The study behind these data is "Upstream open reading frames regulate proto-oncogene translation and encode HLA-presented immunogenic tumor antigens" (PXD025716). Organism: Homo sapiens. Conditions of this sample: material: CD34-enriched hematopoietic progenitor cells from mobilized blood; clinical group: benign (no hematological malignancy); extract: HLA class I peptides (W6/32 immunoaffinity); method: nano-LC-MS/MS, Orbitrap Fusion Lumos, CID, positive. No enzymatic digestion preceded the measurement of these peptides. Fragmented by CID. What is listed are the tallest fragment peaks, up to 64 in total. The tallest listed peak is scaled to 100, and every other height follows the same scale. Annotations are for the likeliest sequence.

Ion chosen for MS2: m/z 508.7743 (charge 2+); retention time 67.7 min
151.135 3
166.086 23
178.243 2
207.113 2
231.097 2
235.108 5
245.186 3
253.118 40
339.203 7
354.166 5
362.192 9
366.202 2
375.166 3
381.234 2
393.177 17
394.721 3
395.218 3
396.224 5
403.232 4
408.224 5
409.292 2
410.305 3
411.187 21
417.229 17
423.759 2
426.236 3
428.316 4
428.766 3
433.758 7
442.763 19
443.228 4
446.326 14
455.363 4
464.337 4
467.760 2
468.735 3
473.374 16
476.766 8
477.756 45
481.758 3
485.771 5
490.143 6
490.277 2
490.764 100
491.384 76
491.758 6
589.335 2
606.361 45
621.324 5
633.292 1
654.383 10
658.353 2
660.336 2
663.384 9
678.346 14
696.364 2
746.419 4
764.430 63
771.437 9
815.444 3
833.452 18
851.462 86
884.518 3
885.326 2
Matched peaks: 166.086: y1; 235.108: y2-H2O; 253.118: y2; 339.203: b3; 354.166: y3; 393.177: y4-H2O; 396.224: b4; 411.187: y4; 589.335: b6-NH3; 606.361: b6; 621.324: y6; 660.336: y7-H2O; 663.384: b7; 678.346: y7; 746.419: b8-H2O; 764.430: b8; 833.452: b9-H2O; 851.462: b9
Assignment: LPQGPLGTSF
How sure: 98%
Alternative assignments: none in contention
Formula: C47H73N11O14; Calculated mass: 1015.5338 Da; Precursor mass error: +0.2 ppm; Explained intensity: 46%; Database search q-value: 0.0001; Protein match: Thioredoxin-interacting protein (TXNIP, Q9H3M7); Position in protein: 105-114; Species: Homo sapiens; Residues whose order the peaks leave open: L1-Q3, P5-L6